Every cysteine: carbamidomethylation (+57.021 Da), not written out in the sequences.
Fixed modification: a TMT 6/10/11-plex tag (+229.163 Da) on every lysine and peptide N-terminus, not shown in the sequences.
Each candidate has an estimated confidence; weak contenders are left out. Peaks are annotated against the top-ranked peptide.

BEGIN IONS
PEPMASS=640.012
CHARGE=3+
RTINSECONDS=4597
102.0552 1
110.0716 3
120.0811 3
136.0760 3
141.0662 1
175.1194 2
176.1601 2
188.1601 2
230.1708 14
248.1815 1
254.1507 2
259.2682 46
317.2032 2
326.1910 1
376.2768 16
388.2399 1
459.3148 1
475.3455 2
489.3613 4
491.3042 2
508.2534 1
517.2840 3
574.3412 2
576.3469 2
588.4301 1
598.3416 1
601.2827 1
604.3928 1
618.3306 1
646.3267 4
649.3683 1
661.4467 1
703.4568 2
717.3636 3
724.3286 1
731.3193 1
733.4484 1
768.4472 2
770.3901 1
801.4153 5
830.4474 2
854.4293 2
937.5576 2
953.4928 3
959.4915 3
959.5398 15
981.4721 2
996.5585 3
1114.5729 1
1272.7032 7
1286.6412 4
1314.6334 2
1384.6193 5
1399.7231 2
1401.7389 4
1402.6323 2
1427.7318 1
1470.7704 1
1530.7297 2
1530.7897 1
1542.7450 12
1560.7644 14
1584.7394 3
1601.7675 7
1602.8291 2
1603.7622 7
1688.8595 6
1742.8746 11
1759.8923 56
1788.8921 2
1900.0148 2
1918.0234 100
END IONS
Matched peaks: 376.2768 [y1+] | 491.3042 [y2+] | 604.3928 [y3+] | 937.5576 [y6+] | 1272.7032 [y9+] | 1401.7389 [y10+] | 1530.7897 [y11+] | 801.4153 [y12++] | 317.2032 [b1+] | 388.2399 [b2+] | 517.2840 [b3+] | 646.3267 [b4+] | 717.3636 [b5+] | 830.4474 [b6+] | 981.4721 [b7+] | 1314.6334 [b10+] | 1427.7318 [b11+] | 1542.7450 [b12+] | 618.3306 [a4+] | 1286.6412 [a10+] | 1399.7231 [a11+] | 1918.0234 [precursor+] | 102.0552 [immonium E] | 136.0760 [immonium Y] | 230.1708 [whole tag]
Suggested sequence: SAEEALEYGLIDK with a sodium ion in place of a proton (+21.982 Da) (unlocalised) [good]
Species: Bacillus subtilis

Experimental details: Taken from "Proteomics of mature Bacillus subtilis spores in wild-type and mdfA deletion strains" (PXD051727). Sample species: Bacillus subtilis PY79. Sample conditions: strain: PY79; material: mature spores; extract: high pH reversed-phase peptide fraction; fraction: 2. Proteins were proteolysed with trypsin. Spectra were acquired on Orbitrap Fusion.